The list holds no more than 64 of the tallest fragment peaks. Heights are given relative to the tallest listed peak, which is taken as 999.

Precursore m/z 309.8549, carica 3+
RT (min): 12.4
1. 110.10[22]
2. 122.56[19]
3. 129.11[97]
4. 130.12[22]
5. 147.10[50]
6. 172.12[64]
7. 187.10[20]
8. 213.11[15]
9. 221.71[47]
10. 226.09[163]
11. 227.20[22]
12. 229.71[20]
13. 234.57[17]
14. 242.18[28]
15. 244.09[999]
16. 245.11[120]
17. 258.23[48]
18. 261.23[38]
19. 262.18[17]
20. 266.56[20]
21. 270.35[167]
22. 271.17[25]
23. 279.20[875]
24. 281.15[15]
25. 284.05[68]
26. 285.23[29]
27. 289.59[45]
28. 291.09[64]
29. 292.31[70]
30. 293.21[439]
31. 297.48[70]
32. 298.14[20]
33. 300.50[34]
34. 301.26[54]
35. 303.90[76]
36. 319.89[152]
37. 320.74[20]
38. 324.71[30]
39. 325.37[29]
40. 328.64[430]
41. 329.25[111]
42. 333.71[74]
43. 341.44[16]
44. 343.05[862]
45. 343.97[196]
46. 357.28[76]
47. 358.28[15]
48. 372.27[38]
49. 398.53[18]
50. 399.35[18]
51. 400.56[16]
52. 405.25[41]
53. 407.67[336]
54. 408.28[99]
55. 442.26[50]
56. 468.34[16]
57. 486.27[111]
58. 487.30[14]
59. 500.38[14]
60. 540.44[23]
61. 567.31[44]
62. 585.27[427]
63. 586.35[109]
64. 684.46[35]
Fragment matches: 147.10 y1, 244.09 y2, 442.26 y4, 221.71 y4²⁺, 407.67 y7²⁺, 242.18 b2, 357.28 b3, 486.27 b4, 585.27 b5, 293.21 b5²⁺, 684.46 b6, 129.11 y1-H2O, 226.09 y2-H2O, 567.31 b5-H2O, 329.25 a3, 343.05 y3 or b6²⁺, 358.28 b3 iso1, 487.30 b4 iso1, 586.35 b5 iso1
Top candidate: LKDEVVPK, 0.99
Mods: none | Calculated monoisotopic mass: 926.5437 Da | Mass error: -0.9 ppm | Share of listed intensity explained: 55% | Bonds covered: 7 of 7 | Protein match: ATP-dependent protease ATPase subunit ClpY (clpY, P39778)

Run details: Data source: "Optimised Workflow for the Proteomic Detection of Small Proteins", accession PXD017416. The origin of the sample is Bacillus subtilis subsp. subtilis str. 168. Cleaved with trypsin. Fragmentation mode: CID. Fragment tolerance: 0.5 m/z.